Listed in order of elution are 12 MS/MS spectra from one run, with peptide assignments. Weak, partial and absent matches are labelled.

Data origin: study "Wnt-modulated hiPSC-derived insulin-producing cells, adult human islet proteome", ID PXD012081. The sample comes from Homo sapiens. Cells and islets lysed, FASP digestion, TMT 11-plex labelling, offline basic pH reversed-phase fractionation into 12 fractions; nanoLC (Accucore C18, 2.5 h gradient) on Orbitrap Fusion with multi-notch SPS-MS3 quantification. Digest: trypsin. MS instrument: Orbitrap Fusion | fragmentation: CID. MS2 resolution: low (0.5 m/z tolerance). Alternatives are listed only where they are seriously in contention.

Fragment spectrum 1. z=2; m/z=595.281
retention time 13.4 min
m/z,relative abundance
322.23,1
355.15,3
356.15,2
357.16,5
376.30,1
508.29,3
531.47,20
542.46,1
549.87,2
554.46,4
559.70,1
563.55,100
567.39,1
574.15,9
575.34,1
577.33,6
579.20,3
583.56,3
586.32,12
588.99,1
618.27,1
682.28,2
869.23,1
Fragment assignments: b2 +(tmt)-YD = 508.29; a3 = 579.20; precursor-H2O++ = 586.32
Suggested sequence: (tmt)-YDVM(ox)GM(ox)GR
Certainty: 90%
Formula: C46[13C]4H81N12[15N]O16S2
Backbone bonds with an ion: 1 of 7
Source protein: G patch domain-containing protein 8 (GPATCH8, Q9UKJ3)
Organism: Homo sapiens
Residues whose order the peaks leave open: Y1-D2, V3-R8

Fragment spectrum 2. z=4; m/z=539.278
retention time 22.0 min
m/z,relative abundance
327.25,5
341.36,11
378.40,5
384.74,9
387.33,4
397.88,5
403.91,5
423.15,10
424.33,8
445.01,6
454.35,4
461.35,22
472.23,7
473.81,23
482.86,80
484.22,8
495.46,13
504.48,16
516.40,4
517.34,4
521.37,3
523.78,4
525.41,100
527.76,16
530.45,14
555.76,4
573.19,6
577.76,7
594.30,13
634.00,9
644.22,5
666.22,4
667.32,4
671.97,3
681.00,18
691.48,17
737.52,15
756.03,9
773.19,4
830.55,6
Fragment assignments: y3 +HC(cam)R = 472.23; y4 +T = 573.19; y5 +A = 644.22; y6++ +E = 387.33; y9++ +K(tmt)DD = 681.00; y10++ +L = 737.52; y11++ +W = 830.55; b3 +(tmt)-GHA = 495.46; b4++ +W = 341.36; b5++ +L = 397.88; b7++ +K(tmt)D = 634.00; b7+++ = 423.15; b8++ +D = 691.48; b8+++ = 461.35; b9++ +E = 756.03; b9+++ = 504.48
Suggested sequence: (tmt)-GHAWLK(tmt)DDEATHC(cam)R
Certainty: 99%
Formula: C87[13C]8H146N26[15N]2O27S
Backbone bonds with an ion: 8 of 13
Source protein: RUN and FYVE domain-containing protein 1 (RUFY1, Q96T51)
Organism: Homo sapiens
Residues whose order the peaks leave open: G1-A3, K6-D7, H12-R14

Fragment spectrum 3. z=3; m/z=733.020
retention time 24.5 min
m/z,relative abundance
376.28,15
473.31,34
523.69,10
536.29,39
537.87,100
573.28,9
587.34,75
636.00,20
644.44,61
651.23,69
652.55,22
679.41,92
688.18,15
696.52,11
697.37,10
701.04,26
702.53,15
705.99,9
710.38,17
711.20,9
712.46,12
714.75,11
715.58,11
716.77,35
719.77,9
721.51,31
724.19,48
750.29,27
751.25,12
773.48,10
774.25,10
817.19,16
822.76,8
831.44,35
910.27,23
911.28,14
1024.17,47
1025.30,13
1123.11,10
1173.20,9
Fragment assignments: y1 +K(tmt) = 376.28; y2 +C(cam) = 536.29; y3 +D = 651.23; y4 +V = 750.29; y5 +C(cam) = 910.27; y6 +N = 1024.17; y12+++ = 573.28; b4 = 688.18; b5 +E = 817.19; b6++ +Q = 473.31; b7++ +E = 537.87; b8++ +V = 587.34; b9++ +N = 644.44; b10++ +C(cam) = 724.19; b12++ +VD = 831.44; y4 isotope = 751.25; y6 isotope = 1025.30
Suggested sequence: (tmt)-YSAHEQEVNC(cam)VDC(cam)K(tmt)
Certainty: 99%
Formula: C86[13C]8H147N23[15N]2O31S2
Backbone bonds with an ion: 11 of 13
Source protein: F-box/WD repeat-containing protein 4 (FBXW4, P57775)
Organism: Homo sapiens
Residues whose order the peaks leave open: Y1-S2, A3-H4

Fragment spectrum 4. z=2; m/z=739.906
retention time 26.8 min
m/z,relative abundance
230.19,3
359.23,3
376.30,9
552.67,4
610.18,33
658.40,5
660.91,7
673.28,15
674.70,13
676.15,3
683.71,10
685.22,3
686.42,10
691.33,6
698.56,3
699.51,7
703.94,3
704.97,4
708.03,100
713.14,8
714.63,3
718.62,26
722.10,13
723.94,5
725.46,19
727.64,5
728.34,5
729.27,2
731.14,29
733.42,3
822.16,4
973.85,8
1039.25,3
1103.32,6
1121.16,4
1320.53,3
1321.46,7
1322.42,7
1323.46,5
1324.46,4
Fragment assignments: y1 +K(tmt) = 376.30; y4 +NLD = 718.62; y1-NH3 = 359.23; a5 = 733.42; precursor-H2O++ = 731.14
Suggested sequence: (tmt)-NM(ox)GNVNLDK(tmt)
Certainty: 50%

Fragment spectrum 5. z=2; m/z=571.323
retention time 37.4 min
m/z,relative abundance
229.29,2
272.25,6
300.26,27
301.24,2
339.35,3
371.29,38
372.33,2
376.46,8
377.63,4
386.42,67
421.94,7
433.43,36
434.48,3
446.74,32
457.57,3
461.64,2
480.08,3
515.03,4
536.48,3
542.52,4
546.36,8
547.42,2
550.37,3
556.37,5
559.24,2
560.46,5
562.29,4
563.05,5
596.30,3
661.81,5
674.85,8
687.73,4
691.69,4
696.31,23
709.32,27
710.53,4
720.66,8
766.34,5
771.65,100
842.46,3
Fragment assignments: y1 +K(tmt) = 376.46; y2 +G = 433.43; y3 +L = 546.36; y5 +PQ = 771.65; y5++ = 386.42; y6++ +A = 421.94; y7++ +A = 457.57; y8++ +D = 515.03; b2 +(ac)-AD = 229.29; b3 +A = 300.26; b4 +A = 371.29; b6 +PQ = 596.30; b7 +L = 709.32; a3 = 272.25; b4 isotope = 372.33; y2 isotope = 434.48; y3 isotope = 547.42
Suggested sequence: (ac)-ADAAPQLGK(tmt)
Certainty: 99%
Formula: C47[13C]4H85N12[15N]O16
Backbone bonds with an ion: 7 of 8
Source protein: m7GpppX diphosphatase (DCPS, Q96C86)
Organism: Homo sapiens
Residues whose order the peaks leave open: P5-Q6

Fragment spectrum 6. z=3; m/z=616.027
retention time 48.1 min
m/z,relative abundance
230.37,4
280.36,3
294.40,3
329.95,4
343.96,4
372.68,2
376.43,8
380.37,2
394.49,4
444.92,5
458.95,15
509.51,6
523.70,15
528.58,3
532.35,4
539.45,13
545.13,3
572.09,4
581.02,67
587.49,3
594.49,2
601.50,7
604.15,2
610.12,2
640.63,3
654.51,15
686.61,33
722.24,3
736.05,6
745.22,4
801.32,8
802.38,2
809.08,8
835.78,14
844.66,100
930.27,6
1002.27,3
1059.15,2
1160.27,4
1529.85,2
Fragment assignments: y1 +K(tmt) = 376.43; y2 +Y = 539.45; y4 +DF = 801.32; b1 +(tmt)-K(tmt) = 587.49; b1++ = 294.40; b3++ +VT = 394.49; b4++ +E = 458.95; b5++ +E = 523.70; b7++ +DF = 654.51; b8++ +Y = 736.05; y7++ or b6++ = 581.02; b2 or y3 = 686.61; precursor-H2O+++ = 610.12; y4 isotope = 802.38
Suggested sequence: (tmt)-K(tmt)VTEEDFYK(tmt)
Certainty: 99%
Formula: C77[13C]12H139N14[15N]3O24
Backbone bonds with an ion: 6 of 8
Source protein: Bile salt-activated lipase (CEL, P19835)
Organism: Homo sapiens
Residues whose order the peaks leave open: V2-T3, D6-F7

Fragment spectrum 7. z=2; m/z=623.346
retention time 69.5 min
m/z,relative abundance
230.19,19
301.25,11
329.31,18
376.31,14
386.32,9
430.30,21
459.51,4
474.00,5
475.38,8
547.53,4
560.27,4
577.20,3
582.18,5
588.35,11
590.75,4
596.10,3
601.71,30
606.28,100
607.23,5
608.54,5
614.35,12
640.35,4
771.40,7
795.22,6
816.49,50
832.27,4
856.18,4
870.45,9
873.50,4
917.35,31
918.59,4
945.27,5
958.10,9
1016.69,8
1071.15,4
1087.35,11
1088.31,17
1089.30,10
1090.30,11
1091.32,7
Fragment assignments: y4 = 582.18; y6 +YS = 832.27; y7 +L = 945.27; b1 +(tmt)-A = 301.25; b3 +LY = 577.20; b5 +SM = 795.22; a2 = 386.32; precursor-H2O++ = 614.35
Suggested sequence: (tmt)-ALYSMYLR
Certainty: 90%
Formula: C55[13C]4H93N12[15N]O14S
Backbone bonds with an ion: 5 of 7
Source protein: E3 ubiquitin-protein ligase listerin (LTN1, O94822)
Organism: Homo sapiens
Residues whose order the peaks leave open: Y6-R8

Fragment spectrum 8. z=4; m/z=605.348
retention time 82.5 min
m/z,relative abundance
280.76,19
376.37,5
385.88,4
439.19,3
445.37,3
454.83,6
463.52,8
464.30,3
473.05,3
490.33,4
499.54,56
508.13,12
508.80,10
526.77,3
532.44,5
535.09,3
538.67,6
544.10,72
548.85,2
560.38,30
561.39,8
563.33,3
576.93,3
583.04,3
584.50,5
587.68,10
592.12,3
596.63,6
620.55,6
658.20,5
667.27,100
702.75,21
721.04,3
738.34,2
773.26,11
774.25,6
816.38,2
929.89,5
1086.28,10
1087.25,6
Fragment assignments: y1 +K(tmt) = 376.37; y2 +S = 463.52; y3 +P = 560.38; y3++ = 280.76; y5++ +PL = 385.88; y11++ = 667.27; y12++ +A = 702.75; b4 = 584.50; b10++ = 544.10; y2-H2O = 445.37; y3 isotope = 561.39
Suggested sequence: (tmt)-SPAVATSTAAPPPPSSPLPSK(tmt)
Certainty: 90%
Formula: C103[13C]8H182N24[15N]2O33
Backbone bonds with an ion: 7 of 20
Source protein: Ubiquitin-associated protein 2-like (UBAP2L, Q14157)
Organism: Homo sapiens
Residues whose order the peaks leave open: S1-V4, A5-A9, P11-S16, P17-L18

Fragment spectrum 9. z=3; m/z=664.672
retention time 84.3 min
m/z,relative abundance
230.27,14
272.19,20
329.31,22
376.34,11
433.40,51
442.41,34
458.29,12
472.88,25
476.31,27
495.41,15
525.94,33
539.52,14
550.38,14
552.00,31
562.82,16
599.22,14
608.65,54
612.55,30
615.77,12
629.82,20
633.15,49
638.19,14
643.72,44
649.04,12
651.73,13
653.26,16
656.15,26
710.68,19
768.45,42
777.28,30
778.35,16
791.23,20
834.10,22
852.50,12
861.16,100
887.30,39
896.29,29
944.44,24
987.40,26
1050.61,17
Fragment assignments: y2 +PR = 272.19; y4 +GE = 458.29; b1 +(tmt)-V = 329.31; b11++ = 710.68; b14++ +DGE = 861.16; b10-H2O++ = 633.15
Suggested sequence: (tmt)-VASFTVIGYDHDGEPR
Certainty: 90%
Formula: C86[13C]4H135N22[15N]O28
Backbone bonds with an ion: 4 of 15
Source protein: E3 ubiquitin-protein ligase TRIM71 (TRIM71, Q2Q1W2)
Organism: Homo sapiens
Residues whose order the peaks leave open: A2-H11, G13-E14, P15-R16

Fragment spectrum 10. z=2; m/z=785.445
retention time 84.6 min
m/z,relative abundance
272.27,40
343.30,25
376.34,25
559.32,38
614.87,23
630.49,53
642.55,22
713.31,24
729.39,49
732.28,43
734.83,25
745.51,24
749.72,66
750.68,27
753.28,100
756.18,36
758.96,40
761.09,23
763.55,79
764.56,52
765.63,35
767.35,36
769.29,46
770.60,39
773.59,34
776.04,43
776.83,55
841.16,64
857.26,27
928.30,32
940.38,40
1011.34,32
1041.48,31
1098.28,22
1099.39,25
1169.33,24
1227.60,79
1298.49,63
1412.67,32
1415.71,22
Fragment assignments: y2 +PR = 272.27; y5 +LQE = 642.55; y6 +A = 713.31; y8 +GA = 841.16; y9 +V = 940.38; y10 +A = 1011.34; y12 +SE = 1227.60; b1 +(tmt)-L = 343.30; b3 +SE = 559.32; b4 +A = 630.49; b5 +V = 729.39; b7 +GA = 857.26; b8 +A = 928.30; b9 +L = 1041.48; b10 +Q = 1169.33; b11 +E = 1298.49; precursor-H2O++ = 776.04
Suggested sequence: (tmt)-LSEAVGAALQEPR
Certainty: 99%
Formula: C65[13C]4H117N18[15N]O22
Backbone bonds with an ion: 9 of 12
Source protein: Vesicular acetylcholine transporter (SLC18A3, Q16572)
Organism: Homo sapiens
Residues whose order the peaks leave open: S2-E3, G6-A7, P12-R13

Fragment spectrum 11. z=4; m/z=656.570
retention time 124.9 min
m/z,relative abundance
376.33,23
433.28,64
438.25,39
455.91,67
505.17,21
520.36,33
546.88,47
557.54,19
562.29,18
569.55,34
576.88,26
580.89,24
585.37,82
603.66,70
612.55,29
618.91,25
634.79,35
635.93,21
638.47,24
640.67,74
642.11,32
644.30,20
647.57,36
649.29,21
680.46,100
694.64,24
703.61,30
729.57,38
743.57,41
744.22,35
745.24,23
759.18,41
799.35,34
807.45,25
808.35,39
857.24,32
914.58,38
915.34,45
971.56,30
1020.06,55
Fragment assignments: y5 = 680.46; y11++ = 744.22; y13++ +VQ = 857.24; y14++ +D = 915.34; y15++ +L = 971.56; y16++ +P = 1020.06; y17+++ +F = 729.57; b2 +(tmt)-AH = 438.25; b3 +F = 585.37; b6++ +PLD = 455.91; b7++ +V = 505.17; b8++ +Q = 569.55; a3 = 557.54
Suggested sequence: (tmt)-AHFPLDVQWNDLDYM(ox)DSRR
Certainty: 90%
Formula: C113[13C]4H172N31[15N]O35S
Backbone bonds with an ion: 8 of 18
Source protein: Lysosomal alpha-glucosidase (GAA, P10253)
Organism: Homo sapiens
Residues whose order the peaks leave open: A1-H2, W9-Y14, M15-R19

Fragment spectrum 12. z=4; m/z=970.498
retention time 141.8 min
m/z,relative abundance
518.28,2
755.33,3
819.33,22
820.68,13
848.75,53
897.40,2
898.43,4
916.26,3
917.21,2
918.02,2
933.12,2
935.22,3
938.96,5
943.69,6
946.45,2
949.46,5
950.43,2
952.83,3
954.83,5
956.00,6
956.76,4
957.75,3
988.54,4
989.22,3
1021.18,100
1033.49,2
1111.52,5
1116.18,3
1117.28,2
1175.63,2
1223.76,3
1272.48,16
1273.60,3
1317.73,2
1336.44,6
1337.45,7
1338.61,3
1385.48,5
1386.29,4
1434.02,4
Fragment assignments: y7 = 1111.52; y20++ = 1223.76; y21++ +P = 1272.48; y21+++ = 848.75; y26+++ = 1021.18; b5 = 819.33; b6 +P = 916.26; b6-H2O = 898.43
Suggested sequence: (tmt)-NQM(ox)AEPPPPEPPAGPSEVEQQLQAEAEHLRK(tmt)
Certainty: 90%
Formula: C162[13C]8H270N44[15N]2O55S
Backbone bonds with an ion: 5 of 30
Source protein: Golgin subfamily A member 2 (GOLGA2, Q08379)
Organism: Homo sapiens
Residues whose order the peaks leave open: N1-E5, P7-E10, P12-A24, E25-K31